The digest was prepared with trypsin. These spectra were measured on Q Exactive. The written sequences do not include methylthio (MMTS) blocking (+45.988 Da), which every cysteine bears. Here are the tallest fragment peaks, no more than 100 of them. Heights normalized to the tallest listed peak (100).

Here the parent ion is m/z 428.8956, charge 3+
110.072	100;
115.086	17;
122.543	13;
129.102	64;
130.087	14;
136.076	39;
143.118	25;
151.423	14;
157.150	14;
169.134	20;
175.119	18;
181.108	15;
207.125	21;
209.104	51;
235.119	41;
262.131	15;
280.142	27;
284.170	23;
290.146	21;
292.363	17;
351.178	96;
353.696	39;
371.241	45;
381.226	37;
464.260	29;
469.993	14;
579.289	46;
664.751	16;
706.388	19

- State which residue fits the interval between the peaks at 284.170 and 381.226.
  Observed 97.056, residue mass 97.053, matched to proline (P).

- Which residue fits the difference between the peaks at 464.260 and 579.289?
  A gap of 115.029 fits aspartate (D), residue mass 115.027.

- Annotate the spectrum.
  284.17 = y2 +HK, 381.23 = y3 +P, 706.39 = y6 +PVE, 353.70 = y6^2+, 209.10 = b2 +HA, 280.14 = b3 +A, 351.18 = b4 +A, 464.26 = b5 +I, 579.29 = b6 +D, 290.15 = b6^2+, 129.10 = y1-H2O, 130.09 = y1-NH3, 262.13 = b3-H2O, 181.11 = a2, 207.13 = int. PH-CO, 235.12 = int. PH, 110.07 = imm(H)

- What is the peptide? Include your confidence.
  HAAAIDPVEPHK
Probability: 0.99
Competing matches: none

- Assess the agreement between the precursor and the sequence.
  Taking 428.8947 as the calculated m/z, the error equals +2.1 ppm.

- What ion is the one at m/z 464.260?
  The ion observed at m/z 464.260 is b5. It represents the first 5 residues (HAAAI), charge 1+.